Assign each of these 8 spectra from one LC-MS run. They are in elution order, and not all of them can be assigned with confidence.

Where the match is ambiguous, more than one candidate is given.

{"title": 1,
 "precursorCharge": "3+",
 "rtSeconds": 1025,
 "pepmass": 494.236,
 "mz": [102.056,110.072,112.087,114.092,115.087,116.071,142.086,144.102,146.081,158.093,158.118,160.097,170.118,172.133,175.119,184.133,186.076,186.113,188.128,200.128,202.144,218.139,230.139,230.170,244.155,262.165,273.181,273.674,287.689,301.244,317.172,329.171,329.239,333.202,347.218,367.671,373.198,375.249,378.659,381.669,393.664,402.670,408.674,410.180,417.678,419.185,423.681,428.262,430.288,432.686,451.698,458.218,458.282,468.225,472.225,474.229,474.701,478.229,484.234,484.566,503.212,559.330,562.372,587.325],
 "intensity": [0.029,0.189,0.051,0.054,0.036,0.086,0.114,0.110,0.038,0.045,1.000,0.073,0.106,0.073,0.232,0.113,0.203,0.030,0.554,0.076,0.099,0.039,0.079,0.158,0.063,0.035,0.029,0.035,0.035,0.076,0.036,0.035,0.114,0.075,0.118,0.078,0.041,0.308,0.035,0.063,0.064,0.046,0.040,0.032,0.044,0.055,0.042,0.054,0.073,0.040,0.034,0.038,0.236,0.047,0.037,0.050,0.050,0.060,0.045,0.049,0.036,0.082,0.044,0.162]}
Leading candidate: [TMT6plex]-VEEHGESSALR and a calcium ion in place of two protons (+37.947 Da), position not fixed by the fragments, probability 90%
Ion assignments:
| m/z | ion |
|---|---|
| 102.056 | immonium E |
| 110.072 | immonium H |
| 112.087 | immonium R-NH3 |
| 158.093 | y1-NH3 |
| 175.119 | y1 |
| 230.170 | cleaved tag |
| 301.244 | a1 |
| 329.239 | b1 |
| 381.669 | b4²⁺ |
| 410.180 | b5²⁺ |
| 428.262 | y4-H2O |
| 430.288 | a2 |
| 458.282 | b2 |
| 474.701 | b6²⁺ |
| 503.212 | y9-H2O²⁺ |

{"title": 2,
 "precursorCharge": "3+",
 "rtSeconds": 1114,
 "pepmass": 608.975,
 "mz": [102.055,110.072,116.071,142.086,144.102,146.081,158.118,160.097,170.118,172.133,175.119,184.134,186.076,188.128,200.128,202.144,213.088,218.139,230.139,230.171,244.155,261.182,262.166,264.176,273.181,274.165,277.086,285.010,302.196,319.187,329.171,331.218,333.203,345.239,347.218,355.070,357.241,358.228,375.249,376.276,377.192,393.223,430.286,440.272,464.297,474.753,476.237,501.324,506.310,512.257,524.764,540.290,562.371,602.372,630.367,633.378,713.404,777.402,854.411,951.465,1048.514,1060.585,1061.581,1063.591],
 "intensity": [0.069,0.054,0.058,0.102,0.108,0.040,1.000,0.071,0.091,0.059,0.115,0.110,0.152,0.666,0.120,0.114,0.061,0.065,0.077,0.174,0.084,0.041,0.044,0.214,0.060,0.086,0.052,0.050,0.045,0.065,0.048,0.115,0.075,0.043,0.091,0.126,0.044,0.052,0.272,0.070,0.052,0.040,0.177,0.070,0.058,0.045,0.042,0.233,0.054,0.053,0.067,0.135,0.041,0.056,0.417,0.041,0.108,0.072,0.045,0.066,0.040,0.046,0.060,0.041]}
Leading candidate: [TMT6plex]-TVAEM[Oxidation]PPAQDHK[Succinyl]R, probability 85%
Ion assignments:
| m/z | ion |
|---|---|
| 102.055 | immonium E |
| 110.072 | immonium H |
| 175.119 | y1 |
| 230.171 | cleaved tag |
| 331.218 | b1 |
| 430.286 | b2 |
| 476.237 | y7²⁺ |
| 501.324 | b3 |
| 524.764 | y8²⁺ |
| 540.290 | y3 |
| 602.372 | a4 |
| 630.367 | b4 |
| 713.404 | b5-CH4SO |
| 777.402 | b5 |
| 854.411 | y6 |
| 951.465 | y7 |
| 1048.514 | y8 |

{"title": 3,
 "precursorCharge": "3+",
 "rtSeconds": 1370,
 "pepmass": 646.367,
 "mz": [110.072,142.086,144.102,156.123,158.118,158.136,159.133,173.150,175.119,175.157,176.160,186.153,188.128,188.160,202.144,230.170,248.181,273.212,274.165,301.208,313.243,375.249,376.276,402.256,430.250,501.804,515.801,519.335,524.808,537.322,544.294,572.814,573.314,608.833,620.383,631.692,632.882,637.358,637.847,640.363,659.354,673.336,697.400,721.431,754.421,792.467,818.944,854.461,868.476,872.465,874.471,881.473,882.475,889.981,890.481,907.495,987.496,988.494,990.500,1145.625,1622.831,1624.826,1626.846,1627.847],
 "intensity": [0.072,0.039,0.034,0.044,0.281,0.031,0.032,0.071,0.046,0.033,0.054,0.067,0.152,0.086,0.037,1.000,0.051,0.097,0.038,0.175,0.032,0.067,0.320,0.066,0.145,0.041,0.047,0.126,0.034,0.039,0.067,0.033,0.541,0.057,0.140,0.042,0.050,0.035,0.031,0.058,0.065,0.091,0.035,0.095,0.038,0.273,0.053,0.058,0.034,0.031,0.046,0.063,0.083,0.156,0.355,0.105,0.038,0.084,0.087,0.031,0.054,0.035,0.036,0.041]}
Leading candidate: [TMT6plex]-AENEK[TMT6plex]DATTE[Methyl]K[TMT6plex], probability 90%
Ion assignments:
| m/z | ion |
|---|---|
| 230.170 | cleaved tag |
| 273.212 | a1 |
| 301.208 | b1 |
| 376.276 | y1 |
| 402.256 | a2 |
| 430.250 | b2 |
| 515.801 | b5²⁺ |
| 519.335 | y2 |
| 544.294 | b3 |
| 573.314 | b6²⁺ |
| 608.833 | b7²⁺ |
| 620.383 | y3 |
| 632.882 | y7²⁺ |
| 640.363 | p-H2O³⁺ |
| 659.354 | b8²⁺ |
| 673.336 | b4 |
| 697.400 | y8²⁺ |
| 721.431 | y4 |
| 754.421 | y9²⁺ |
| 792.467 | y5 |
| 818.944 | y10²⁺ |
| 907.495 | y6 |
| 1145.625 | b6 |

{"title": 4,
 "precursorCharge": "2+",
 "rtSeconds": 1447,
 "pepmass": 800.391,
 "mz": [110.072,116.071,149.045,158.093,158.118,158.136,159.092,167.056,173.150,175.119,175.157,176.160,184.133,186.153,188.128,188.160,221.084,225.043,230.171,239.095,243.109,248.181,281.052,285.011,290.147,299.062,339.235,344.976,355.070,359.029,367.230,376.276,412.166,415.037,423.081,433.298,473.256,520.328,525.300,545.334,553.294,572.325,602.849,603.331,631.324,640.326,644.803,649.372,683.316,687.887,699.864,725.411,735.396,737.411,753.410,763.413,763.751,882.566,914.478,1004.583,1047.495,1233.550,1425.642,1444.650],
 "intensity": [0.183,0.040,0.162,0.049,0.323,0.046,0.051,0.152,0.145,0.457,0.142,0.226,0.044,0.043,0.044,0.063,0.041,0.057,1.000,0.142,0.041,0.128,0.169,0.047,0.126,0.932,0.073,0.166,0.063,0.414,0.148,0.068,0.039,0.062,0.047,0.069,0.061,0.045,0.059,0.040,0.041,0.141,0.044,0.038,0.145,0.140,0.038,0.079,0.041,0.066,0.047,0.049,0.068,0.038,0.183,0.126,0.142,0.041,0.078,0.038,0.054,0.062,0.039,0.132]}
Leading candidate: [TMT6plex]-HGESLWNQEN[Deamidated]R, probability 99%
Ion assignments:
| m/z | ion |
|---|---|
| 110.072 | immonium H |
| 158.093 | y1-NH3 |
| 159.092 | immonium W |
| 175.119 | y1 |
| 230.171 | cleaved tag |
| 290.147 | y2 |
| 339.235 | a1 |
| 367.230 | b1 |
| 525.300 | a3 |
| 553.294 | b3 |
| 640.326 | b4 |
| 725.411 | a5 |
| 735.396 | b5-H2O |
| 753.410 | b5 |
| 1047.495 | y8 |
| 1233.550 | y10 |

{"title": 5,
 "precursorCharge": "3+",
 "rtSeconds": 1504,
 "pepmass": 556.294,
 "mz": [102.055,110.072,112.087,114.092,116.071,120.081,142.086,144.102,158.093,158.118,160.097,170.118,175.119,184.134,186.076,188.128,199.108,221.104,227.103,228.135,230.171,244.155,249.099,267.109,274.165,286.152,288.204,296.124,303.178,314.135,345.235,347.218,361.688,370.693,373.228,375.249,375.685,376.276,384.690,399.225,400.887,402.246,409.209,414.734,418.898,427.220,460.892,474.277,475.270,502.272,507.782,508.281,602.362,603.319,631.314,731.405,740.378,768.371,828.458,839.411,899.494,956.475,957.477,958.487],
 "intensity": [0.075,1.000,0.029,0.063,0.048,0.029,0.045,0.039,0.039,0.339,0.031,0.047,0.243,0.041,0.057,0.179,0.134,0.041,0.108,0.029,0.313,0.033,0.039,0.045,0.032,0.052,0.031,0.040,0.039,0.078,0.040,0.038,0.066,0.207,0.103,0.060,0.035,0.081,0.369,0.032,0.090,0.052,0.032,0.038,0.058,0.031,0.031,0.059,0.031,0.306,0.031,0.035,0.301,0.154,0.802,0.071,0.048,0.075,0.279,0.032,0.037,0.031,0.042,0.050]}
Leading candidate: [TMT6plex]-E[Methyl]EEHAPESIVQR, probability 85%
Ion assignments:
| m/z | ion |
|---|---|
| 102.055 | immonium E |
| 110.072 | immonium H |
| 112.087 | immonium R-NH3 |
| 158.093 | y1-NH3 |
| 175.119 | y1 |
| 199.108 | int PE-CO |
| 227.103 | int PE |
| 228.135 | int VQ |
| 230.171 | cleaved tag |
| 249.099 | int EH-H2O |
| 267.109 | int EH |
| 286.152 | y2-NH3 |
| 296.124 | int PES-H2O |
| 303.178 | y2 |
| 314.135 | int PES |
| 345.235 | a1 |
| 373.228 | b1 |
| 375.685 | b4-H2O²⁺ |
| 384.690 | b4²⁺ |
| 402.246 | y3 |
| 414.734 | y7²⁺ |
| 427.220 | int PESI |
| 474.277 | a2 |
| 502.272 | b2 |
| 602.362 | y5 |
| 603.319 | a3 |
| 631.314 | b3 |
| 731.405 | y6 |
| 740.378 | a4 |
| 768.371 | b4 |
| 828.458 | y7 |
| 839.411 | b5 |
| 899.494 | y8 |

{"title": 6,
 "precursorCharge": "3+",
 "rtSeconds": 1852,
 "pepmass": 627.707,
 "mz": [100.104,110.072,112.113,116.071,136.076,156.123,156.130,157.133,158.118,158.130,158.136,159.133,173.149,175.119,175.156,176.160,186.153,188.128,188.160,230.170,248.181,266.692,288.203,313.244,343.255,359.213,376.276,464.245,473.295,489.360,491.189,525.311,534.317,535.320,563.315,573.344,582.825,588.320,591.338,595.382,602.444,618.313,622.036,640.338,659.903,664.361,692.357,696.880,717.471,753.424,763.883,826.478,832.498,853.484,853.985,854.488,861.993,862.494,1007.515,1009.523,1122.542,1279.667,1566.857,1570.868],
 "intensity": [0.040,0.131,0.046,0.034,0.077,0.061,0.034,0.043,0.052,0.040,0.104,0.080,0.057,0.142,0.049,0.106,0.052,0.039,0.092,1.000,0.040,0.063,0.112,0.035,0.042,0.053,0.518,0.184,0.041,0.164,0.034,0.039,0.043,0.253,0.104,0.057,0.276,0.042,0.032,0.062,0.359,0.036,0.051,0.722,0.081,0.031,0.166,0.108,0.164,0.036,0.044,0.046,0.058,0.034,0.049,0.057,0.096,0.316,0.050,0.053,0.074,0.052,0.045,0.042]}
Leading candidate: [TMT6plex]-D[Dehydrated]HVEK[TMT6plex]DDIIK[TMT6plex], probability 90%
Ion assignments:
| m/z | ion |
|---|---|
| 110.072 | immonium H |
| 230.170 | cleaved tag |
| 376.276 | y1 |
| 464.245 | b2 |
| 473.295 | y8³⁺ |
| 489.360 | y2 |
| 525.311 | b5²⁺ |
| 535.320 | a3 |
| 563.315 | b3 |
| 582.825 | b6²⁺ |
| 588.320 | int K[TMT6plex]DD |
| 595.382 | y6²⁺ |
| 602.444 | y3 |
| 622.036 | p-NH3³⁺ |
| 640.338 | b7²⁺ |
| 659.903 | y7²⁺ |
| 664.361 | a4 |
| 692.357 | b4 |
| 696.880 | b8²⁺ |
| 717.471 | y4 |
| 753.424 | b9²⁺ |
| 832.498 | y5 |
| 1279.667 | b7 |

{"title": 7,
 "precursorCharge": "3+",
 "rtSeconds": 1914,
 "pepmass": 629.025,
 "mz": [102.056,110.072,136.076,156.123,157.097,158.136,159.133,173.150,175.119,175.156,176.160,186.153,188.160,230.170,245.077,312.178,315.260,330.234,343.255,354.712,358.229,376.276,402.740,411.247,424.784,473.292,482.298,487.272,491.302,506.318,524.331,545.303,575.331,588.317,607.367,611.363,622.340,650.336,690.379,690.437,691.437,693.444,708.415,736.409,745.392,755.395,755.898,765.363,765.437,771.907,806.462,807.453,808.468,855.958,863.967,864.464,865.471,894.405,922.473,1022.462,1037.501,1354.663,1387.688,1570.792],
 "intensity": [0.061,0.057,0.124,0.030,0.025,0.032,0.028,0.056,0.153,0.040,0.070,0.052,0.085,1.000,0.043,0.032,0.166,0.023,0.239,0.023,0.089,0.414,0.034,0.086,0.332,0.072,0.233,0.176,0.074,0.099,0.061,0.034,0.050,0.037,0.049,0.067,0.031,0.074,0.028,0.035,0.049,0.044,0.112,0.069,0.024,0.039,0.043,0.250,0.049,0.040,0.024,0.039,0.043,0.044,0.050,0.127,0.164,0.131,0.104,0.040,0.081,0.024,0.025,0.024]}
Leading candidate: [TMT6plex]-IS[Phospho]ALLDDK[TMT6plex]DK[TMT6plex], probability 70%
Ion assignments:
| m/z | ion |
|---|---|
| 230.170 | cleaved tag |
| 315.260 | a1 |
| 343.255 | b1 |
| 376.276 | y1 |
| 424.784 | y3²⁺ |
| 473.292 | y2-H2O |
| 482.298 | y4²⁺ |
| 491.302 | y2 |
| 588.317 | int DDK[TMT6plex] |
| 755.395 | b9²⁺ |
| 755.898 | b9²⁺+i |
| 771.907 | y9²⁺ |
| 807.453 | b5 |
| 922.473 | b6 |
| 1037.501 | b7 |

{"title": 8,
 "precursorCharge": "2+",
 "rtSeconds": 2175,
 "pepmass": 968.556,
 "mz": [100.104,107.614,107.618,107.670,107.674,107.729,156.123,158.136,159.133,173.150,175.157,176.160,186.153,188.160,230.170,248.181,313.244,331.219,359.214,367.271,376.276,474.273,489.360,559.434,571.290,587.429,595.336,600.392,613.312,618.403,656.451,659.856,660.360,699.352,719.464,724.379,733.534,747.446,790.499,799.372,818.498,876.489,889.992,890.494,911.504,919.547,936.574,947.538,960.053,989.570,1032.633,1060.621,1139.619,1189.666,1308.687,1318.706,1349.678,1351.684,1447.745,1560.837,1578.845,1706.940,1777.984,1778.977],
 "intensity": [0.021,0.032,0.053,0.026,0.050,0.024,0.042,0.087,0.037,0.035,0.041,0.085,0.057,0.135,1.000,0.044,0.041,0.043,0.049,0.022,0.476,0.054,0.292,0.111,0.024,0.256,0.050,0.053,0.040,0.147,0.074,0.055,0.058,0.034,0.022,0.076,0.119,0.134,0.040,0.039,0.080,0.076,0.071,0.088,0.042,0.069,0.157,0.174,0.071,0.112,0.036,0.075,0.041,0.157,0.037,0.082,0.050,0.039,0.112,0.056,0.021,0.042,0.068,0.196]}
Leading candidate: [TMT6plex]-K[TMT6plex]C[Carbamidomethyl]AELEEELK[TMT6plex], probability 98%
Ion assignments:
| m/z | ion |
|---|---|
| 230.170 | cleaved tag |
| 376.276 | y1 |
| 489.360 | y2 |
| 559.434 | a1 |
| 587.429 | b1 |
| 595.336 | b6²⁺ |
| 600.392 | y3-H2O |
| 618.403 | y3 |
| 659.856 | b7²⁺ |
| 660.360 | b7²⁺+i |
| 719.464 | a2 |
| 724.379 | b8²⁺ |
| 790.499 | a3 |
| 818.498 | b3 |
| 876.489 | y5 |
| 919.547 | a4 |
| 947.538 | b4 |
| 989.570 | y6 |
| 1032.633 | a5 |
| 1060.621 | b5 |
| 1189.666 | b6 |
| 1318.706 | b7 |
| 1349.678 | y9 |
| 1447.745 | b8 |
| 1560.837 | b9 |

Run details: Source organism: Mus musculus. Recorded for this sample: strain: C57BL/6 background; material: tibialis anterior muscle; health: mixed: healthy and Duchenne muscular dystrophy models; time: 16 weeks of age; multiplexed genotypes: wild type, mdx, mdx52 (3 mice each); fraction: IEF fraction 59. The digest was prepared with trypsin. The instrument was Q Exactive, and the fragmentation method was HCD.